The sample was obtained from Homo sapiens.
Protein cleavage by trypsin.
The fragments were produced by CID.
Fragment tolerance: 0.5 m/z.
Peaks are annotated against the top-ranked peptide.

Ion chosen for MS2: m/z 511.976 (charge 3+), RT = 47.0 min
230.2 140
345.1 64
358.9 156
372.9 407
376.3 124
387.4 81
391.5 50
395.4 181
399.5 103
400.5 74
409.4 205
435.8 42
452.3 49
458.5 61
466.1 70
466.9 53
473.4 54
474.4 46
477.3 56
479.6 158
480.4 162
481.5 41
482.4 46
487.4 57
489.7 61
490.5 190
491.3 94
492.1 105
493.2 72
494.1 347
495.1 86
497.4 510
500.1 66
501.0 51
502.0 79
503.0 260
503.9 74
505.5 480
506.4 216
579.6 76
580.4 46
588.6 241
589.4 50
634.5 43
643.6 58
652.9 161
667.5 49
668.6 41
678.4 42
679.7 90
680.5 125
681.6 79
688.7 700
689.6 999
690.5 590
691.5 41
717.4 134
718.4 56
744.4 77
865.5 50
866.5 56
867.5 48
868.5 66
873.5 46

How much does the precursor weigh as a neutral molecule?
It is 1532.906 Da, since (m/z − 1.00728) × 3 gives that value.

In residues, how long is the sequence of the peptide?
7 amino acid residues.

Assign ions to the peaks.
y1+ +K(tmt) at 376.3 | y2+ +E at 505.5 | y4+ +PD at 717.4 | y6++ +K(tmt)T at 588.6 | b3++ +(tmt)-EK(tmt)T at 409.4 | y2-H2O+ at 487.4 | a2+ at 688.7 | y2+ M+1 at 506.4 | y4+ M+1 at 718.4

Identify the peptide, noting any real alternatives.
(tmt)-EK(tmt)TPDEK(tmt), 0.90